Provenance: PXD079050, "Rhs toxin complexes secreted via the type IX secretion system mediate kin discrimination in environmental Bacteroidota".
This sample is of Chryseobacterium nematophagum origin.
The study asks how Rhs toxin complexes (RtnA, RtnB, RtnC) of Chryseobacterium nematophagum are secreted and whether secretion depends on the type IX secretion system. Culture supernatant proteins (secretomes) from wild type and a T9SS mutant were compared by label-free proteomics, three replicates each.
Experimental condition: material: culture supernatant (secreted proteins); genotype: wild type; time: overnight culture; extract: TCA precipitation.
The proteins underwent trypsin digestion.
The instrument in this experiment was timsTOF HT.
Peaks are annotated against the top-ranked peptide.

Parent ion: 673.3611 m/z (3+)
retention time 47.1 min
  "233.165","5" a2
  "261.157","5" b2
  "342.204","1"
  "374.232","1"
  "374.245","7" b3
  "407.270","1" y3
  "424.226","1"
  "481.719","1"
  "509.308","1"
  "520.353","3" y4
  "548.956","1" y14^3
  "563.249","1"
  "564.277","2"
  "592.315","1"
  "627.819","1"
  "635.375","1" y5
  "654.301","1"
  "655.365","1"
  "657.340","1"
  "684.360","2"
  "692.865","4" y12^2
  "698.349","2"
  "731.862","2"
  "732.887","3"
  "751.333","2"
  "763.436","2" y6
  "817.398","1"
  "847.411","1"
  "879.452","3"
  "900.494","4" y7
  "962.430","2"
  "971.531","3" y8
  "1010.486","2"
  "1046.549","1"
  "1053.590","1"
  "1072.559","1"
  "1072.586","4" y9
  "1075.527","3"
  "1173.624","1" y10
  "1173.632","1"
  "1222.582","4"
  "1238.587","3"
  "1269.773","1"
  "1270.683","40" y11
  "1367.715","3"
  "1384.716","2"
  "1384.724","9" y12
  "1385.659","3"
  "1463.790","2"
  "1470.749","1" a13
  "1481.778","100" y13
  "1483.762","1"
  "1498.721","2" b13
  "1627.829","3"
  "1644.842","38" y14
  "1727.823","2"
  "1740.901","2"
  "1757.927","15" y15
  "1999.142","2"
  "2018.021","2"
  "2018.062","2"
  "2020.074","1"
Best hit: FIIYPNPTTAHQDIFIK
Certainty: 99%
Elemental formula: C97H144N22O25 | Precursor mass error: -2.9 ppm | Observed mass: 2017.061 Da | Stretches of unproven order: F1-I2, F15-K17